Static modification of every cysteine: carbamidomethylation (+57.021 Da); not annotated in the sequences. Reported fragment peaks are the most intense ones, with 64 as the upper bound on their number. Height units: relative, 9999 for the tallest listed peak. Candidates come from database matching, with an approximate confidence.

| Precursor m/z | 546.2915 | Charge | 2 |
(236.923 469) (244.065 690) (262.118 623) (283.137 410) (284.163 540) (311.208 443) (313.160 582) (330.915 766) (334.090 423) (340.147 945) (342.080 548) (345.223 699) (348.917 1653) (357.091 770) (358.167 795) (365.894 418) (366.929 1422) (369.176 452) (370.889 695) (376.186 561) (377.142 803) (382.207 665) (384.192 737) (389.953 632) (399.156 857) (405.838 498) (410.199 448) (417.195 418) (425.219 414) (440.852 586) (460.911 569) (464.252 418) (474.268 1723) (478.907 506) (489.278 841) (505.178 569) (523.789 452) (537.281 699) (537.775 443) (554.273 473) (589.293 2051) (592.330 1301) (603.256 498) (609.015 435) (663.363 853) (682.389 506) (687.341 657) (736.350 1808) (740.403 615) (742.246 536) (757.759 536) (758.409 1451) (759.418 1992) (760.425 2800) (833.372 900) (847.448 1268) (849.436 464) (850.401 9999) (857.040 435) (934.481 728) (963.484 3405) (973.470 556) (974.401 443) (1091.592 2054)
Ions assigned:
* 345.22 = y3
* 474.27 = y4
* 589.29 = y5
* 736.35 = y6
* 850.40 = y7
* 963.48 = y8
* 833.37 = y7-NH3
* 417.20 = y7-NH3++
* 537.28 = p-H2O++
* 537.78 = p-NH3++
* 377.14 = int. NFD
Proposed sequence: KINFDELGR (firm)
Theoretical neutral mass: 1090.5771 Da
Matched intensity: 36%
Backbone bonds with an ion: 6 of 8
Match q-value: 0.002
Protein match: VWFD domain-containing protein (A0A516EZ38)
Location: 36-44
Species: Amphora coffeiformis
Precursor neutral mass: 1090.568 Da
Order not fixed by the main ion series: L7-R9

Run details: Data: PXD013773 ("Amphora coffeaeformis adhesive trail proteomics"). Sample from Amphora coffeiformis. Recorded for this sample: material: adhesive trail material; extract: purified HMW component; treatment: anhydrous HF; method: Impact HD QTOF, 60 min gradient. Proteins were digested with trypsin.